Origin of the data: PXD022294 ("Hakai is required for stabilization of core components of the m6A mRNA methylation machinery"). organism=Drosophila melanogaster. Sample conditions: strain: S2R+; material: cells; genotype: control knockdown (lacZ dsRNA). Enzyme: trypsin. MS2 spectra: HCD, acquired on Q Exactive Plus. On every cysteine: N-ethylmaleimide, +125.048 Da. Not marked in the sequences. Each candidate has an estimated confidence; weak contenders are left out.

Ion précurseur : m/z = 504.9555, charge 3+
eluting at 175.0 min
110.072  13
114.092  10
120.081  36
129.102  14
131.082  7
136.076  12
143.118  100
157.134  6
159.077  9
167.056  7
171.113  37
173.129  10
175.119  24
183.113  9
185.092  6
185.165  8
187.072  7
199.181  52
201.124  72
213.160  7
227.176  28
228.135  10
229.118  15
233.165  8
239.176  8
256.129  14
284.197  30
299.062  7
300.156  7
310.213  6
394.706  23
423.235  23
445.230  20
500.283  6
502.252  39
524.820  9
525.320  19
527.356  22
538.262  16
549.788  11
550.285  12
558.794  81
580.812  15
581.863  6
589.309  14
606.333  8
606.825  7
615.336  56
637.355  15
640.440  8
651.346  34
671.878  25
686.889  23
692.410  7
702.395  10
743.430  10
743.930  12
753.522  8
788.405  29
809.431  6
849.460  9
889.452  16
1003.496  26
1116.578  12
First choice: GLLLLNTHLDTFR [high]
Mods: none
Mass error: -0.9 ppm
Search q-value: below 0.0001
Protein: Ubiquitin carboxyl-terminal hydrolase puf (puf, Q9VC56)
Species: Drosophila melanogaster
Residues whose order the peaks leave open: G1-L2, T11-F12
Matched peaks: 143.118 (a(2)), 558.794 (y(9)²⁺), 201.124 (int LD-CO), 615.336 (y(10)²⁺), 199.181 (int LL-CO), 502.252 (y(8)²⁺), 171.113 (b(2)), 120.081 (imm(F)), 651.346 (y(5)), 284.197 (b(3)), 788.405 (y(6)), 227.176 (int LL), 1003.496 (y(8)), 671.878 (y(11)²⁺), 175.119 (y(1)), 394.706 (y(6)²⁺), 423.235 (y(3)), 445.230 (y(7)²⁺), 889.452 (y(7)), 538.262 (y(4)), 229.118 (int LD), 110.072 (imm(H)), 550.285 (y(9)-NH3²⁺), 1116.578 (y(9)), 549.788 (y(9)-H2O²⁺), 228.135 (int LN), 606.333 (y(10)-H2O²⁺), 606.825 (y(10)-NH3²⁺)